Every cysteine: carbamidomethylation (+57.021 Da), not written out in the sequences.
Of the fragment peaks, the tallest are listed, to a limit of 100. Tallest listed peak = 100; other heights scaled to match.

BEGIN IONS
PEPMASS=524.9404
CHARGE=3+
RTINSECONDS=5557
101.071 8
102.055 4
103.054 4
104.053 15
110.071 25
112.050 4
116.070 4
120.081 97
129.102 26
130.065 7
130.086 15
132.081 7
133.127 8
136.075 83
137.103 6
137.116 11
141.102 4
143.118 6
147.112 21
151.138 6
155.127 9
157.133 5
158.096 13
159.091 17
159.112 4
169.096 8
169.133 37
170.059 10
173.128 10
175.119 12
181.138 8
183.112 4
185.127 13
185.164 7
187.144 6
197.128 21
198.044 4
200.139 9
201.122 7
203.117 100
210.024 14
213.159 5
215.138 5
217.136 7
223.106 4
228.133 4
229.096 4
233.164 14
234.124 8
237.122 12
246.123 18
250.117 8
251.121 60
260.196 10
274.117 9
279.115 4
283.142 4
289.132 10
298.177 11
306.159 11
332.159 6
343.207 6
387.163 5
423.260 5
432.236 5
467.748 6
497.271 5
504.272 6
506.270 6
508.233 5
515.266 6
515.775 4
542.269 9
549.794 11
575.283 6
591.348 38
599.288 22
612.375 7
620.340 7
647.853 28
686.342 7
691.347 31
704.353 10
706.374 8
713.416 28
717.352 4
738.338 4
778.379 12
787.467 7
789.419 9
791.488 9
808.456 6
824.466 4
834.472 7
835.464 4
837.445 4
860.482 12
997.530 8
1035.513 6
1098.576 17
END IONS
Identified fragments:
147.11  y1 +K
260.20  y2 +L
423.26  y3 +Y
591.35  y5 +PA
706.37  y6 +D
834.47  y7 +K
997.53  y8 +Y
1098.58  y9 +T
549.79  y9++
647.85  y11++ +PV
432.24  y11+++
279.12  b2 +FM
129.10  y1-H2O
130.09  y1-NH3
251.12  a2
298.18  internal-PVT
332.16  internal-PAY
104.05  immonium M
120.08  immonium F
136.08  immonium Y
Suggested sequence: FMPVTYKDPAYLK [confident]
Modifications: none
Elemental formula: C76H113N15O19S
Organism: Homo sapiens
Observed mass: 1571.799 Da

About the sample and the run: The sample material stems from Homo sapiens. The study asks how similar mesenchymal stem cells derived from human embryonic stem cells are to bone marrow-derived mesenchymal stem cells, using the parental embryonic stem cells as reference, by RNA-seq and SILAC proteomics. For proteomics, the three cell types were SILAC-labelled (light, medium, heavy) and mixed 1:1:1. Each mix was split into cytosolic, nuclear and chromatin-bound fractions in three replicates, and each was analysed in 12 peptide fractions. Experimental condition: material: cultured cells; method: SILAC triplex (light, medium, heavy), Q Exactive HCD DDA; mixed cell types: embryonic stem cells, embryonic stem cell-derived MSC, bone marrow-derived MSC; extract: cytosolic protein fraction; fraction: 11. The data were collected using HCD fragmentation.